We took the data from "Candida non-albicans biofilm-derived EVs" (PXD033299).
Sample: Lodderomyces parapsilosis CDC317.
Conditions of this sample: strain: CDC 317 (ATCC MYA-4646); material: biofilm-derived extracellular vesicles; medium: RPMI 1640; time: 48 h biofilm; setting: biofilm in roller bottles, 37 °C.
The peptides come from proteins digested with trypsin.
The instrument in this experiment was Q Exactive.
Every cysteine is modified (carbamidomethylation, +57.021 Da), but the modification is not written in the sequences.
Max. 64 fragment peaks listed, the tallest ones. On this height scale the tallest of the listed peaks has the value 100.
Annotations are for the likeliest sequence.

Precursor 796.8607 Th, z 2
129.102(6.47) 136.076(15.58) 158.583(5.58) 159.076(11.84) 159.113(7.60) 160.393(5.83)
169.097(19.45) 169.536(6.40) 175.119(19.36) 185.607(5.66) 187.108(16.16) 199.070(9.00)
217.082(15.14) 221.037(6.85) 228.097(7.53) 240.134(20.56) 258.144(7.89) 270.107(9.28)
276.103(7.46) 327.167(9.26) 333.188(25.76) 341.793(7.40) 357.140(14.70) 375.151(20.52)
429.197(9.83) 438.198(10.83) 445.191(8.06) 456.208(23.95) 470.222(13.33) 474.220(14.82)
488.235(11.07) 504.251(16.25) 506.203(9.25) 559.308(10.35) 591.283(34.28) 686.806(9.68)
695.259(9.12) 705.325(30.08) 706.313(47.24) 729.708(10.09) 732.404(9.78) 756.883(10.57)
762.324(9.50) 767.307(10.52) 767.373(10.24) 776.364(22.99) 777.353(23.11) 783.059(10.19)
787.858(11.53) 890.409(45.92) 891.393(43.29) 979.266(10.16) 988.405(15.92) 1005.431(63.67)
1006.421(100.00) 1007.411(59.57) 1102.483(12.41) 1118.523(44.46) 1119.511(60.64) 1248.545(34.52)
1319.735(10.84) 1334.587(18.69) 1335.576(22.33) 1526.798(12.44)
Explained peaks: 175.119 y1+ +R; 333.188 y3+ +SA; 504.251 y5+ +GN; 591.283 y6+ +S; 705.325 y7+ +N; 776.364 y8+ +A; 891.393 y9+ +N(deam); 1006.421 y10+ +D; 1119.511 y11+ +I; 1248.545 y12+ +E; 1335.576 y13+ +S; 187.108 b2+ +VS; 258.144 b3+ +A; 474.220 b5+ +SE; 988.405 y10-H2O+; 1102.483 y11-NH3+; 169.097 b2-H2O+; 240.134 b3-H2O+; 327.167 b4-H2O+; 456.208 b5-H2O+; 159.113 a2+; 787.858 precursor-H2O++; 159.076 internal-SA; 199.070 internal-SE-H2O; 217.082 internal-SE; 375.151 internal-SASE; 445.191 internal-SEID
Peptide call: VSASEIDN(deam)ANSGNSAR
ID confidence: 65%
Also possible: VSASEIDNAN(deam)SGNSAR (30%)
Positional isomers that this scan does not fully resolve.
Protein: Opaque-phase-specific protein OP4 (CPAR2_801850, G8BBX0)
Residues: 295-310
Neutral mass: 1591.707 Da